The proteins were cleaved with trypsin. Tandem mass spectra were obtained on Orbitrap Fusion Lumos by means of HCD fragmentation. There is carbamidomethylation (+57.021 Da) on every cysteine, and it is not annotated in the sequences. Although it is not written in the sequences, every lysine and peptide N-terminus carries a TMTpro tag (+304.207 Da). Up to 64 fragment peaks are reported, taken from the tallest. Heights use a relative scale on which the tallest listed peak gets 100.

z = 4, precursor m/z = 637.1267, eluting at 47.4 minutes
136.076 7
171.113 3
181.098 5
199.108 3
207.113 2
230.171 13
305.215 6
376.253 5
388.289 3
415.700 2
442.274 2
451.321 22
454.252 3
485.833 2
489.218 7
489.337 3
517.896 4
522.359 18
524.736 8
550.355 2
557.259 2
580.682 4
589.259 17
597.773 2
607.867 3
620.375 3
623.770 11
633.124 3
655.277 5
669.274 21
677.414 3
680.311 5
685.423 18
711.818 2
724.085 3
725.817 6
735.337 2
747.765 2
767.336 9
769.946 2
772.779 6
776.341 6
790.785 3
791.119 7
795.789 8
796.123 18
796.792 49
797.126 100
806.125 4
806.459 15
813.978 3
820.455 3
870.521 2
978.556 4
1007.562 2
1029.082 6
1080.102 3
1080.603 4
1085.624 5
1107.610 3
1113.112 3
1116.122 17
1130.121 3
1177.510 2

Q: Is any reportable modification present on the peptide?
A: No modifications to list.

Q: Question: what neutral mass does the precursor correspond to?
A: The neutral mass is 2544.478 Da, from (m/z − 1.00728) × 4.

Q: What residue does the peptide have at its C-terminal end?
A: Lysine (K)

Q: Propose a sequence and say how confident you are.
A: ALTSELANARDESKK (confidence 99%)

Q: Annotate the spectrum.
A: [(451.321, "y1"), (806.459, "b5"), (1029.082, "y13++"), (305.215, "whole tag"), (376.253, "b1"), (1085.624, "y14++"), (978.556, "y12++"), (580.682, "y10+++"), (724.085, "y14+++"), (607.867, "y5++"), (677.414, "b4"), (489.337, "b2"), (813.978, "y9++"), (550.355, "y4++"), (485.833, "y3++"), (870.521, "y10++"), (769.946, "y8-NH3++")]

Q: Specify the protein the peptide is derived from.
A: Moesin (Msn, P26041), residues 524 to 538.

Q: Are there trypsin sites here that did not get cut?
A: The number of missed sites is 2: after R10 and K14.

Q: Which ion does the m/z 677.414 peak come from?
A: That's b4 at m/z 677.414, in other words the first 4 residues (ALTS), charge 1+.

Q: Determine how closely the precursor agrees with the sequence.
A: Calculated m/z: 637.1246; error: +3.3 ppm.